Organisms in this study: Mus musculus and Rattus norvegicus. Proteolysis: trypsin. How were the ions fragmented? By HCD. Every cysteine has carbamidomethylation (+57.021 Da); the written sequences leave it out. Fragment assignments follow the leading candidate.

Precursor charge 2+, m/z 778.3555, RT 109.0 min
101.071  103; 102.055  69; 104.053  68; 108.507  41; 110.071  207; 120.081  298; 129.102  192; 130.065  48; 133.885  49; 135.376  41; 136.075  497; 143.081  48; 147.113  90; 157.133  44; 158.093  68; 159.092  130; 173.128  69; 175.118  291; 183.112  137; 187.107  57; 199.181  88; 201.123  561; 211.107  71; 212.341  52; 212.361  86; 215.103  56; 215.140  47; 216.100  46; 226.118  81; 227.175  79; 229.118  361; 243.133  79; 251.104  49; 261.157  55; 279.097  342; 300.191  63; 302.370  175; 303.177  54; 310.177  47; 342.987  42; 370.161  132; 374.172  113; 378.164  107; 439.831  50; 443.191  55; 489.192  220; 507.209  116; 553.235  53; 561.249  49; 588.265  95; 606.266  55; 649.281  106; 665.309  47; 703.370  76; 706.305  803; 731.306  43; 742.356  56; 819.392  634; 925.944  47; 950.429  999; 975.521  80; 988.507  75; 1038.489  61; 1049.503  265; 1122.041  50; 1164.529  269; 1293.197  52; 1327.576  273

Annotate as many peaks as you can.
y1: 175.118
y2: 303.177
y4: 649.281
y5: 706.305
y6: 819.392
y7: 950.429
y8: 1049.503
y9: 1164.529
y10: 1327.576
b2: 229.118
b4: 507.209
b5: 606.266
y1-NH3: 158.093
b2-H2O: 211.107
b3-H2O: 374.172
b4-H2O: 489.192
b5-H2O: 588.265
a1: 102.055
a2: 201.123
internal-DV-CO: 187.107
internal-DV: 215.103
internal-YD-CO: 251.104
internal-YD: 279.097
internal-VYD: 378.164
imm. Q: 101.071
imm. M: 104.053
imm. Y: 136.075
imm. W: 159.092

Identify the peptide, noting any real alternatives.
EVYDVMLGCWQR (secure, 99%)

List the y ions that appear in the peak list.
y1, y2, y4, y5, y6, y7, y8, y9 and y10.

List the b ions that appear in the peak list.
b2, b4 and b5.